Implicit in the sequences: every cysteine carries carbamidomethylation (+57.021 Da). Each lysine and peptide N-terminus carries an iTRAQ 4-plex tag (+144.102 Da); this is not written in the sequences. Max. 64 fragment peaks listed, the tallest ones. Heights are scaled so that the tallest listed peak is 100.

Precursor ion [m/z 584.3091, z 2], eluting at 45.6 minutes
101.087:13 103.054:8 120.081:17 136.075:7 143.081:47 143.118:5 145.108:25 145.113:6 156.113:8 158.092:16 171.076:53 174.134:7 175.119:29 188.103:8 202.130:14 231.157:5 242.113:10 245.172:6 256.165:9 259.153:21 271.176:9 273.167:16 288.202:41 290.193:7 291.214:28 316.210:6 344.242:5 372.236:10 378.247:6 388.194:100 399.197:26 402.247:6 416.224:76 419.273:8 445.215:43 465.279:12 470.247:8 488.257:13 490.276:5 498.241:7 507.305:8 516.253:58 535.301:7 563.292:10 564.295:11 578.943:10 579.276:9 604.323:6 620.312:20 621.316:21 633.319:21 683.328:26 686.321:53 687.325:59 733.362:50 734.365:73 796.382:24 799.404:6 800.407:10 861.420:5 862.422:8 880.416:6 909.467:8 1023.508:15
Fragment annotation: y1 175.119; y2 288.202; y5 633.319; y6 796.382; y7 909.467; b1 259.153; b2 372.236; b3 535.301; b6 880.416; y1-NH3 158.092; y2-NH3 271.176; b4-H2O 604.323; b5-H2O 733.362; a1 231.157; a2 344.242; a3 507.305; Y immonium 136.075; tag ion 145.108
Likeliest peptide: NIYSEELR
Conf.: 99%
Bond coverage: 5 of 7
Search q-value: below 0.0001
From protein: Prelamin-A/C (LMNA, P02545)
Residues: 209-216
Neutral mass: 1166.604 Da

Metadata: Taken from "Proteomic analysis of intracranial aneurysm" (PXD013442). The sample comes from Homo sapiens. The peptides result from digestion with trypsin. Which instrument and fragmentation? LTQ Orbitrap and HCD.